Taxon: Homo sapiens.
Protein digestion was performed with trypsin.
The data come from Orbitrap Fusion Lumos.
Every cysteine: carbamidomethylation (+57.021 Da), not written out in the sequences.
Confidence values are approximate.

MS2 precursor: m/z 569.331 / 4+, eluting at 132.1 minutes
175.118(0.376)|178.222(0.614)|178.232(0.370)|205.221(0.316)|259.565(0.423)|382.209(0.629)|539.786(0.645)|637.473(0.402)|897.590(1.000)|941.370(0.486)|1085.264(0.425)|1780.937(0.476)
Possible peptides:
  NRELIHISDWLPTLVKLAR | low
Precursor neutral mass: 2273.295 Da
Ion assignments:
175.118(0.376) "y1"|178.222(0.614) "?"|178.232(0.370) "?"|205.221(0.316) "?"|259.565(0.423) "?"|382.209(0.629) "b6^2"|539.786(0.645) "b9^2"|637.473(0.402) "?"|897.590(1.000) "y8"|941.370(0.486) "?"|1085.264(0.425) "?"|1780.937(0.476) "?"